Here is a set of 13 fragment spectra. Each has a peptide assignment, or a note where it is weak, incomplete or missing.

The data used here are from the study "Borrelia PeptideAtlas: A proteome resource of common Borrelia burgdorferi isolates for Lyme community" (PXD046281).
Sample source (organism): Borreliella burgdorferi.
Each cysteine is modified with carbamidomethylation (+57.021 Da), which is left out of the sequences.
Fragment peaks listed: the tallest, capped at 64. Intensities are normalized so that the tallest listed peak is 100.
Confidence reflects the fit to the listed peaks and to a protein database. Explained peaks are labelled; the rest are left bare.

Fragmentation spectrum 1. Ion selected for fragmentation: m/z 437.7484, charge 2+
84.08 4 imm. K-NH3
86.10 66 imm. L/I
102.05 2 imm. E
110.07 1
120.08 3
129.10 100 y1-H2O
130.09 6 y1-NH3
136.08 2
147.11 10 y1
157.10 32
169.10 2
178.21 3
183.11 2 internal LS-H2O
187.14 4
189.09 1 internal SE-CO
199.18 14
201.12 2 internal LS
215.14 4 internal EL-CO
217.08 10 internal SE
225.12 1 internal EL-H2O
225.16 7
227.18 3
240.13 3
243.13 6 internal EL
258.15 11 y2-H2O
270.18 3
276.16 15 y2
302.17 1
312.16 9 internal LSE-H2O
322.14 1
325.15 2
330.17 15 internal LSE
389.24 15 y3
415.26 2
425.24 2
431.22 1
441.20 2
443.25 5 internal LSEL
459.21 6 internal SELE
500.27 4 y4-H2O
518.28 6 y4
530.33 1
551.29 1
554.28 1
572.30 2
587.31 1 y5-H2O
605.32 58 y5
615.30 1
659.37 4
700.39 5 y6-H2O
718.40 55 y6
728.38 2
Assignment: (+42.01)-ILSELEK isolated at M+1
Estimated confidence: probable
Matched intensity: 81%; Observed mass: 873.482 Da (M+1 peak)

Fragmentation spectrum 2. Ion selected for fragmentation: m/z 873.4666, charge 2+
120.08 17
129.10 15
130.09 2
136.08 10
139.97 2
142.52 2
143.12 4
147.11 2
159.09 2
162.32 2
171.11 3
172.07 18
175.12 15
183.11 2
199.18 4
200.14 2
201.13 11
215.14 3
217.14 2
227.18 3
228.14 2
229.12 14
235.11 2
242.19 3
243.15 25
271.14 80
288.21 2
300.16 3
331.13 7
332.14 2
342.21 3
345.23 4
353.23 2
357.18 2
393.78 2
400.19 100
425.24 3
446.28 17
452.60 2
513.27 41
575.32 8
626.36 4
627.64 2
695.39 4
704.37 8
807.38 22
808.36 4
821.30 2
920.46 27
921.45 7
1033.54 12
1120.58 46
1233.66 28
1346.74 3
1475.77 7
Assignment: no reliable match
Observed mass: 1744.919 Da

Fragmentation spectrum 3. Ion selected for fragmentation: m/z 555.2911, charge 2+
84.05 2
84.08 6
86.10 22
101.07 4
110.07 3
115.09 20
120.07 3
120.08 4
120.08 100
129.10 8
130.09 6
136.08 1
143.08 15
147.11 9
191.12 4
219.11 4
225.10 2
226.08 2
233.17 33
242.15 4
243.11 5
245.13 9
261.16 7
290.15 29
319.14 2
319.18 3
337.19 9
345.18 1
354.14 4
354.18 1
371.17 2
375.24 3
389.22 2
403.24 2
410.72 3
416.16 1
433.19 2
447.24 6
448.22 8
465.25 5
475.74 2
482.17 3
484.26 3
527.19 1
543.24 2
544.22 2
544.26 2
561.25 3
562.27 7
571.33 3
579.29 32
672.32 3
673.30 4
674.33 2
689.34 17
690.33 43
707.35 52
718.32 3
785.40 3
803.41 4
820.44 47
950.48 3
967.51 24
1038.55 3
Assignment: unknown
Observed mass: 1108.568 Da

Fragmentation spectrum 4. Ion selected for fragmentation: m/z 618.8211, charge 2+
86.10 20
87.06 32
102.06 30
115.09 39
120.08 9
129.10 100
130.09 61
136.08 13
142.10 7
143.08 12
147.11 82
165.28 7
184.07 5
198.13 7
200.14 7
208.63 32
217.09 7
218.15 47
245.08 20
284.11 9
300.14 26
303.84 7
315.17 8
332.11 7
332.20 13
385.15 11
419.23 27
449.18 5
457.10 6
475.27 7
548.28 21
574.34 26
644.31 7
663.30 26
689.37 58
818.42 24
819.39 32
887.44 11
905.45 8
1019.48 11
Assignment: unknown
Observed mass: 1235.628 Da

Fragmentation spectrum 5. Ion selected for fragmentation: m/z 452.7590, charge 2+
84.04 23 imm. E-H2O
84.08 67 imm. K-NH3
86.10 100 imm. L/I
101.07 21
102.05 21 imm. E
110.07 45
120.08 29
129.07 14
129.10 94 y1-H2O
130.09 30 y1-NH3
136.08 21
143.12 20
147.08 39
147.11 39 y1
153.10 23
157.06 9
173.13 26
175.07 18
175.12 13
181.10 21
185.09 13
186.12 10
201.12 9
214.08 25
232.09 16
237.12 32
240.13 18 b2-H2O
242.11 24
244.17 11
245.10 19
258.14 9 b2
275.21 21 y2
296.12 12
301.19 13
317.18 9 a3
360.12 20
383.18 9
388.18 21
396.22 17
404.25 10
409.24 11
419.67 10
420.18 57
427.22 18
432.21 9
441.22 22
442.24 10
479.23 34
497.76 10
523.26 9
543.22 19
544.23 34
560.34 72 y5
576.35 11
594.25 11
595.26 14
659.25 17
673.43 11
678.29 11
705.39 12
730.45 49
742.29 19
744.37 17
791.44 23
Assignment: KESN(+0.98)GIKK
Estimated confidence: probable
Matched intensity: 34%; Observed mass: 903.503 Da

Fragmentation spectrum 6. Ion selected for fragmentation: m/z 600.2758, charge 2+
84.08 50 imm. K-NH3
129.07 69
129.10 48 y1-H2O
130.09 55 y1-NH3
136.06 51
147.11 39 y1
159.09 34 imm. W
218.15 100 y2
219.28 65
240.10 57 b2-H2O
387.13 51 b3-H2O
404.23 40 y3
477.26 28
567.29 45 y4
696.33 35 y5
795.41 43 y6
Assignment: EQM(+15.99)VEYWAK
Estimated confidence: secure
Matched intensity: 74%; Observed mass: 1198.537 Da

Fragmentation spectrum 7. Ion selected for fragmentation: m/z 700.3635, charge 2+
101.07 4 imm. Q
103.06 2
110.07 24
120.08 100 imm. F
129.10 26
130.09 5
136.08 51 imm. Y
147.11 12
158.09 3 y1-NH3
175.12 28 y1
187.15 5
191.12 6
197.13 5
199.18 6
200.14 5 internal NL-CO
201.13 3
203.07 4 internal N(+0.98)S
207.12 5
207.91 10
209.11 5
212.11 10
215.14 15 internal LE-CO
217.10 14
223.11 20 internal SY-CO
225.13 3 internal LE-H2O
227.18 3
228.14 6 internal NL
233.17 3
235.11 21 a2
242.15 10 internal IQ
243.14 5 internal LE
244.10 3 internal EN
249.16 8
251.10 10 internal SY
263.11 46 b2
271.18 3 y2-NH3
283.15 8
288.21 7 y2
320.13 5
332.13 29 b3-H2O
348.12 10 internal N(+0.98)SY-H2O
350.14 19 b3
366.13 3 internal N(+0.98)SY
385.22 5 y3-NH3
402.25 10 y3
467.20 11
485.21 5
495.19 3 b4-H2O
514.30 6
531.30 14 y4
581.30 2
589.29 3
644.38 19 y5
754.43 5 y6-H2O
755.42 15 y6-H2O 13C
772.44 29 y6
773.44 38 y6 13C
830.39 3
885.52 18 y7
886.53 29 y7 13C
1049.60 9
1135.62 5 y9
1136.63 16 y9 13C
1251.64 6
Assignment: FN(+0.98)SYIQLENLR isolated at M+2
Estimated confidence: probable
Matched intensity: 74%; Observed mass: 1398.712 Da (M+2 peak)

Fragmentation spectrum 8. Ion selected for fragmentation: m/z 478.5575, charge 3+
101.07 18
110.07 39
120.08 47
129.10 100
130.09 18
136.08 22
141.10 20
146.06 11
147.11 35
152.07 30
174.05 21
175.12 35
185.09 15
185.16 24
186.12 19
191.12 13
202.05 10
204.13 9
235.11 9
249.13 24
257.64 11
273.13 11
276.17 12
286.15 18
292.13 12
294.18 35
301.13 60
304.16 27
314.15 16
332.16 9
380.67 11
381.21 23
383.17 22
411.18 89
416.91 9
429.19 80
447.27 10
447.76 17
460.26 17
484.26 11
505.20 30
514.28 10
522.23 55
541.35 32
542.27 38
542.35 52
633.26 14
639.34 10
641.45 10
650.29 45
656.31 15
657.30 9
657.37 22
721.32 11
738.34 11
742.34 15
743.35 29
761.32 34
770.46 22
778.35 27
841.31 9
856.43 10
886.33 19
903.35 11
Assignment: no peptide assigned
Observed mass: 1432.651 Da

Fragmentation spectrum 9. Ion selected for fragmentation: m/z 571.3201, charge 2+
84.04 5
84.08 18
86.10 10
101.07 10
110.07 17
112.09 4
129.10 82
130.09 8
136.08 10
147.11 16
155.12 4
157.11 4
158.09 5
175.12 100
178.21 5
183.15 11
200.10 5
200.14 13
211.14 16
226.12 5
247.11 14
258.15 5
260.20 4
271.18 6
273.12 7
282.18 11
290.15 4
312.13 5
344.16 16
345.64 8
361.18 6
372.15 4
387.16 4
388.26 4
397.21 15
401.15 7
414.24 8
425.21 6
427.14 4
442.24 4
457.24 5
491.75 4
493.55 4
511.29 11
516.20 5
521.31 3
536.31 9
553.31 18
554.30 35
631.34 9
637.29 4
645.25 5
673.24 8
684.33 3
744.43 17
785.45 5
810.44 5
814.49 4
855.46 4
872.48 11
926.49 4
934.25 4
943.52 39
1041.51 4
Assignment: unidentified
Observed mass: 1140.626 Da

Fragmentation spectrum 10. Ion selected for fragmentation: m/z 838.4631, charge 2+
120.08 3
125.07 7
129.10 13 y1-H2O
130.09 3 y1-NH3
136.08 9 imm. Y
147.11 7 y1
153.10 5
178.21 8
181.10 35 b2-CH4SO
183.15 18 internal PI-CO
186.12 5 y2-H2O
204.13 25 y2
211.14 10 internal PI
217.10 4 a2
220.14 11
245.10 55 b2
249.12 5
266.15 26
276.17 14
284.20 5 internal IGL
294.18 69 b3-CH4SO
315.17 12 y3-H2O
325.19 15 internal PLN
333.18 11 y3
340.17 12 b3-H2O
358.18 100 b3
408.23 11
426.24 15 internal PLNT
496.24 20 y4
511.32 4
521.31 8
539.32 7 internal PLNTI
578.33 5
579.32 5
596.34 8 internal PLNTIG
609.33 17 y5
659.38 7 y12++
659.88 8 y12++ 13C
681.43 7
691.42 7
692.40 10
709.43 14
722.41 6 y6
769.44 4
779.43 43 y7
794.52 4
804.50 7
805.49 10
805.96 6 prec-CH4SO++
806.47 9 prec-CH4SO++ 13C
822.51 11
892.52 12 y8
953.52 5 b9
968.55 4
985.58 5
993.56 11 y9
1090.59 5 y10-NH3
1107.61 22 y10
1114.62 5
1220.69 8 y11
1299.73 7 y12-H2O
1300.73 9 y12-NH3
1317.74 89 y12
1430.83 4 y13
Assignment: M(+15.99)PIPLNTIGLLYEGK isolated at M+1
Estimated confidence: secure
Matched intensity: 78%; Observed mass: 1674.912 Da (M+1 peak)

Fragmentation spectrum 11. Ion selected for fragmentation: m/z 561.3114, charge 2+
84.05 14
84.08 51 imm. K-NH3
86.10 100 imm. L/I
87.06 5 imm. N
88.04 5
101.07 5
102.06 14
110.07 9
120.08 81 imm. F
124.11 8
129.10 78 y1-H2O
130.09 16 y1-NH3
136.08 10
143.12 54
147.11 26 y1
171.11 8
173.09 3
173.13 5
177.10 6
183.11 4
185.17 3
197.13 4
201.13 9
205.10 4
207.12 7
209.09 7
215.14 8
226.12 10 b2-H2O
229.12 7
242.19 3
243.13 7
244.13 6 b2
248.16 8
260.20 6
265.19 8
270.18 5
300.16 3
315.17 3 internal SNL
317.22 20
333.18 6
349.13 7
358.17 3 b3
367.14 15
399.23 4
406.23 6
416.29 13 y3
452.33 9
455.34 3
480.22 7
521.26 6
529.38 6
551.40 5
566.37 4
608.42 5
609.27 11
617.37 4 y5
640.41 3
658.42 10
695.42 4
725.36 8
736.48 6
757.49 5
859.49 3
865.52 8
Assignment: KN(+0.98)NFSNLRK
Estimated confidence: favoured
Could also be: KNN(+0.98)FSNLRK - outside chance
Observed mass: 1120.608 Da

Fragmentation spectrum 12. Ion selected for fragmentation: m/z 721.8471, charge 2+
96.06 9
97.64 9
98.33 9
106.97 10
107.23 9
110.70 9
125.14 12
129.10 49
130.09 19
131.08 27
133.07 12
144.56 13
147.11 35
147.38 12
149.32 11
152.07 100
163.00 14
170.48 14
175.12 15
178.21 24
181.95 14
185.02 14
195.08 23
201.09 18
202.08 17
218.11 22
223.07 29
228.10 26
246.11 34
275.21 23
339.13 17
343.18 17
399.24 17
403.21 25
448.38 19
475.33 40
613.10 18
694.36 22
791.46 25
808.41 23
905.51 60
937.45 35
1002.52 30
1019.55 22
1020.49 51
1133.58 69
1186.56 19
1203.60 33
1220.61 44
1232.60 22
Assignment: no reliable match
Observed mass: 1441.680 Da

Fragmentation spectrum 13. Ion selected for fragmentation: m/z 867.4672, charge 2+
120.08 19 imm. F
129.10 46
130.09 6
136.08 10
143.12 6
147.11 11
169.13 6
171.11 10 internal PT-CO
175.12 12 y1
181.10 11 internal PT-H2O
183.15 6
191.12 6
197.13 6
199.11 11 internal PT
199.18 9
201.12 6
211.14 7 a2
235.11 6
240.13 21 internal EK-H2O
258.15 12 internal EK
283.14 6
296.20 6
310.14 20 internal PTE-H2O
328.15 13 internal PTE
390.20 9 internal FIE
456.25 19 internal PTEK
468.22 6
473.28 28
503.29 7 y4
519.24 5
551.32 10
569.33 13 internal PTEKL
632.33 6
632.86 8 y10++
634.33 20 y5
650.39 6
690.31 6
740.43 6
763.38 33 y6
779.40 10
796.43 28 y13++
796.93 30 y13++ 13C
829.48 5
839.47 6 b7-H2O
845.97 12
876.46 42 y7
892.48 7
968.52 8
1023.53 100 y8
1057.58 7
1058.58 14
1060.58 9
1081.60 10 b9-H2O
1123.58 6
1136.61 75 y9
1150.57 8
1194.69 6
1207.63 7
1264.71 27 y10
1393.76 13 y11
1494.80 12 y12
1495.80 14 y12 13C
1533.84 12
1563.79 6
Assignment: (+42.01)-VPTEKLFIEMIQSR isolated at M+1
Estimated confidence: secure
Matched intensity: 65%; Observed mass: 1732.920 Da (M+1 peak)